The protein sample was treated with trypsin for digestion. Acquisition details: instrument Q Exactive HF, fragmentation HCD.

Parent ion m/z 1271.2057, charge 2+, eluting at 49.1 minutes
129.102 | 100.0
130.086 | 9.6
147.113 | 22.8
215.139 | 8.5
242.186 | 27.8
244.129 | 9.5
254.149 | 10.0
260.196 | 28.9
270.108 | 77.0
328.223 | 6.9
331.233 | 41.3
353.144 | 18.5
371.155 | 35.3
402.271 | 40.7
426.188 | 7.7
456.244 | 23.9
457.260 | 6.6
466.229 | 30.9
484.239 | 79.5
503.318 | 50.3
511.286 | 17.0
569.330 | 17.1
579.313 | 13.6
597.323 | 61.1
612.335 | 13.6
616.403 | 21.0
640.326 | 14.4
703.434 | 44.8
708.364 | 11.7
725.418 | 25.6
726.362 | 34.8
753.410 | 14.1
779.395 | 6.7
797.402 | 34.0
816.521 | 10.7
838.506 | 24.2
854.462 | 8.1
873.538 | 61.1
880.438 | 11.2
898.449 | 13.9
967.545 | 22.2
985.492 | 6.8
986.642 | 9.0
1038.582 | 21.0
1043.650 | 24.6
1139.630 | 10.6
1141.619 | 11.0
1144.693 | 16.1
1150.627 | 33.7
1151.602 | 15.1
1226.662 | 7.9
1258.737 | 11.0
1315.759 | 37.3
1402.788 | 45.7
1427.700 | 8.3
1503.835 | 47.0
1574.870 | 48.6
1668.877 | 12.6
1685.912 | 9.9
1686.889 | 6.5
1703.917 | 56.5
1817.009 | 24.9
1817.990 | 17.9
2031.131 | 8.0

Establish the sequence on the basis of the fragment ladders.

With a charge of 2+, the precursor at m/z 1271.2057 amounts to 2540.397 Da as a neutral molecule.

Starting from water plus a proton (19.018), the y series reads from the C-terminus:
y1 147.113: +128.095 = K
y2 260.196: +113.083 = L/I
y3 331.233: +71.037 = A
y4 402.271: +71.038 = A
y5 503.318: +101.047 = T
y6 616.403: +113.085 = L/I
y7 703.434: +87.031 = S
y8 816.521: +113.087 = L/I
y9 873.538: +57.017 = G
y11 1043.650: +170.112 = a mass that would fit A + V, or G + L/I
y12 1144.693: +101.043 = T
y13 1258.737: +114.044 = N
y14 1315.759: +57.022 = G
y15 1402.788: +87.029 = S
y16 1503.835: +101.047 = T
y17 1574.870: +71.035 = A
y18 1703.917: +129.047 = E
y19 1817.009: +113.092 = L/I
y21 2031.131: +214.122 = a mass that would fit L/I + T
Taking the last y ion from MH+ leaves 510.27 = a gap, left open

b ladder, read from the N-terminal end, beginning with a proton (1.007):
b2 242.186: +241.179 = a mass that would fit K + L/I
b? 511.286: +269.100 = a gap, left open
b? 612.335: +101.049 = T
b? 725.418: +113.083 = L/I
b? 838.506: +113.088 = L/I
b? 967.545: +129.039 = E
b? 1038.582: +71.037 = A
b? 1139.630: +101.048 = T
b? 1226.662: +87.032 = S
b? 1668.877: +442.215 = a gap, left open

Combined: [gap 241.179][gap 269.100]TLLEATSGNT[gap 170.112]GLSLTAALK. These steps give only the mass of each gap. L stands for leucine or isoleucine, which have the same mass.

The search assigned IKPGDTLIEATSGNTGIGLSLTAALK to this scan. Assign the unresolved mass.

241.179 = IK (calculated 241.179)
269.100 = PGD (calculated 269.101)
170.112 = GI (calculated 170.106)
The whole peptide comes to 2540.406 Da, against 2540.397 measured.

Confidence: 99%
Peak annotations: [(129.102, "y1-H2O+"), (484.239, "internal PGDTL"), (270.108, "internal PGD"), (597.323, "internal PGDTLI"), (873.538, "y9+"), (1703.917, "y18+"), (503.318, "y5+"), (1574.870, "y17+"), (1503.835, "y16+"), (1402.788, "y15+"), (703.434, "y7+"), (331.233, "y3+"), (402.271, "y4+"), (1315.759, "y14+"), (371.155, "internal PGDT"), (1150.627, "y24++"), (260.196, "y2+"), (242.186, "b2+"), (725.418, "b7+"), (1817.009, "y19+"), (1043.650, "y11+"), (838.506, "b8+"), (147.113, "y1+"), (967.545, "b9+"), (1038.582, "b10+"), (616.403, "y6+"), (511.286, "b5+"), (1144.693, "y12+"), (612.335, "b6+"), (1668.877, "b17+"), (1258.737, "y13+"), (1141.619, "b24++"), (816.521, "y8+"), (1139.630, "b11+"), (1685.912, "y18-H2O+"), (130.086, "y1-NH3+"), (244.129, "internal TAA"), (215.139, "internal TL"), (2031.131, "y21+"), (1226.662, "b12+"), (328.223, "internal TLI"), (1686.889, "y18-NH3+")]